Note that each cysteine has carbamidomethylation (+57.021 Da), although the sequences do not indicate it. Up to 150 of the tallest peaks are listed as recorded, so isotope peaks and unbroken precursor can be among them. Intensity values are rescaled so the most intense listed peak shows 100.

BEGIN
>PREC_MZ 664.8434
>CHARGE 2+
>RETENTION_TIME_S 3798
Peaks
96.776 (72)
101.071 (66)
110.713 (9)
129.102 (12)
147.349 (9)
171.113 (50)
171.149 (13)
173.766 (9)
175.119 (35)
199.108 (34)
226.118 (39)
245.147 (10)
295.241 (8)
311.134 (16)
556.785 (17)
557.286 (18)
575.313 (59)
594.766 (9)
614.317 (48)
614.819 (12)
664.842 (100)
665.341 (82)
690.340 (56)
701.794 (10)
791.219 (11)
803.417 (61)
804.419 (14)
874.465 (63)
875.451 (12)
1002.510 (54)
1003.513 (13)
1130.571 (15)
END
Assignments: 175.119 = y1; 575.313 = y5; 690.340 = y6; 803.417 = y7; 874.465 = y8; 1002.510 = y9; 1130.571 = y10; 614.317 = y11^2; 199.108 = b2; 556.785 = y10-18^2; 557.286 = y10-17^2; 171.113 = a2; 664.842 = precursor^2; 226.118 = PQ internal; 101.071 = Imm-Q; 614.819 = y11^2 M+1; 665.341 = precursor^2 M+1; 804.419 = y7 M+1; 1003.513 = y9 M+1
Interpretation: TPQQALDTAVER
Certainty: very strong, 99%
Mods: none | Elemental formula: C55H93N17O21 | Theoretical neutral mass: 1327.6732 Da | Measured neutral mass: 1327.672 Da | Order taken from the database: T8-E11

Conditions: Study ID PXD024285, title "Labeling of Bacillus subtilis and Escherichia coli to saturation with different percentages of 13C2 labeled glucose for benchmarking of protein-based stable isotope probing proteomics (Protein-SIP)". The study covers Escherichia coli and Bacillus subtilis subsp. subtilis 6051-HGW. Benchmark for protein-based stable isotope probing: Escherichia coli and Bacillus subtilis pure cultures were grown to saturation labeling with glucose in which 0 to 10% was replaced by single-carbon labeled 13C2 glucose (eight levels, triplicate cultures). Proteomes were measured to test algorithms estimating 13C content of peptides. The peptides result from digestion with trypsin. Spectra from Q Exactive Plus, fragmentation method HCD.